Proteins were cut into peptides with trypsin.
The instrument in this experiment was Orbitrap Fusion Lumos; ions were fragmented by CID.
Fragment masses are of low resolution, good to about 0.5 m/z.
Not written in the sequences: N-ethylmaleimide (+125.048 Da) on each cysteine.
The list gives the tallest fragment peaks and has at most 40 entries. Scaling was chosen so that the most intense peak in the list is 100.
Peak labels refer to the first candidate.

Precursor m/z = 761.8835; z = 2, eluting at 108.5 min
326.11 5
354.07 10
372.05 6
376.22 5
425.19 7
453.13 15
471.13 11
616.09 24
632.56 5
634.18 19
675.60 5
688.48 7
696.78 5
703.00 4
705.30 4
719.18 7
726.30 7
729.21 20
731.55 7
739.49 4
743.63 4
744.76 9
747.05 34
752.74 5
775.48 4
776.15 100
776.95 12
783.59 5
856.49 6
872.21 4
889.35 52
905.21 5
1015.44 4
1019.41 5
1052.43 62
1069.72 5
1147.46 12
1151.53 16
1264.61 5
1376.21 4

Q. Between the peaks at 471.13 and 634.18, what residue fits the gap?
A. For a gap of 163.05, the match is tyrosine (Y), with residue mass 163.06.

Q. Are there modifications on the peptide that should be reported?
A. None.

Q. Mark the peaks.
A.
* 354.07 = b3-18
* 372.05 = b3
* 453.13 = b4-18
* 471.13 = b4
* 616.09 = b5-18
* 634.18 = b5
* 729.21 = b6-18
* 752.74 = precursor-18(2+)
* 776.15 = y5
* 889.35 = y6
* 1052.43 = y7
* 1151.53 = y8
* 1264.61 = y9

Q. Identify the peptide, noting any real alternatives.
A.
* EEIVYLPCIYR (confident, 99%)

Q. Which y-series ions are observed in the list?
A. y5, y6, y7, y8 and y9.

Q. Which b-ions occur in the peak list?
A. b3, b4 and b5.

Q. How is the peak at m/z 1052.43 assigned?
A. The signal at m/z 1052.43 corresponds to y7, namely the last 7 residues (YLPCIYR), charge 1+.